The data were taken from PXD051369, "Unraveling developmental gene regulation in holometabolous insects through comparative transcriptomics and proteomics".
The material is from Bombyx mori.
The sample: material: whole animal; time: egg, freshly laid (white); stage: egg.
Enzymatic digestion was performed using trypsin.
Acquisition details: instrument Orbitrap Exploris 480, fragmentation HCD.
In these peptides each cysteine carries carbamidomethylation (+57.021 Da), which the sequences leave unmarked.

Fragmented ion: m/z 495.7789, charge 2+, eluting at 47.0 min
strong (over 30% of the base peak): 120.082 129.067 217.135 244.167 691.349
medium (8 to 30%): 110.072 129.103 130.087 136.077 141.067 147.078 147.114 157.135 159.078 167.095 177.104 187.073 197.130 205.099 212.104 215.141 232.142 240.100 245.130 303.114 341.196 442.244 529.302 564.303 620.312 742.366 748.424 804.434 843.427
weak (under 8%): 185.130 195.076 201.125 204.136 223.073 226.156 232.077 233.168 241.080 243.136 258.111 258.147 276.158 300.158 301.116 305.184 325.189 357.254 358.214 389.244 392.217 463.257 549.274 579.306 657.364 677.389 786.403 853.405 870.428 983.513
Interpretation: EIAITASTGK
Assignment confidence: 90%
Mods: none; Monoisotopic mass: 989.5393 Da; Mass error: +4.0 ppm; Matched intensity: 17%; Bonds covered: 8 of 9; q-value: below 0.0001; Precursor neutral mass: 989.543 Da; Stretches of unproven order: E1-I2
Marked peaks:
y1-H2O 129.103
y1-NH3 130.087
y1 147.114
y2 204.136
a2 215.141
b2 243.136
y3 305.184
y4 392.217
y5 463.257
y6 564.303
y7 677.389
y8 748.424
Likely also present: GEIAACIEK [z=2] - b2 187.073, y2 276.158, b3 300.158, y3 389.244, y4 549.274, y5 620.312, y6 691.349, y7 804.434